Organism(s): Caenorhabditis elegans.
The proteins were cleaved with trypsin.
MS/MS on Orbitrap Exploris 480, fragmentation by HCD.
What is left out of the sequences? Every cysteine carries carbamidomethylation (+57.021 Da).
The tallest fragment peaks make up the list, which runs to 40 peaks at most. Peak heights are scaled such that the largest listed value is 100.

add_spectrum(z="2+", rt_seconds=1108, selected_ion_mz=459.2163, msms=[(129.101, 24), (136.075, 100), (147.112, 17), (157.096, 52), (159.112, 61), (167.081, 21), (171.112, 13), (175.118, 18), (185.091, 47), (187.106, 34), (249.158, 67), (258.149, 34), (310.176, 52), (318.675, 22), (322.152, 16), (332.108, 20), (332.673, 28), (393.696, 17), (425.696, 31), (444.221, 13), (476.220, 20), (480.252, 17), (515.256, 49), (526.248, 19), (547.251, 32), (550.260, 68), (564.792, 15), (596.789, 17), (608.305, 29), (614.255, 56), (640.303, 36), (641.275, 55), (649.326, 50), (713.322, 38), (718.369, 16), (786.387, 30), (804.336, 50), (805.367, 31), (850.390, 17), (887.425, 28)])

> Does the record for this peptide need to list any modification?
Modifications to report: none.

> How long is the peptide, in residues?
Its length is 7 residues.

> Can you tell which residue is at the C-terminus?
K (lysine).

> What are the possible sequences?
1. LYDTDYK, confident

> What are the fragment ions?
147.112 [y1+]; 310.176 [y2+]; 526.248 [y4+]; 641.275 [y5+]; 804.336 [y6+]; 129.101 [y1-H2O+]; 249.158 [a2+]; 332.108 [int. DTD]; 136.075 [imm. Y]

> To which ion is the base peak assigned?
It is imm. Y at m/z 136.075: the immonium ion of tyrosine.

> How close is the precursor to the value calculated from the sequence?
The m/z calculates to 459.2162, so the error is +0.3 ppm.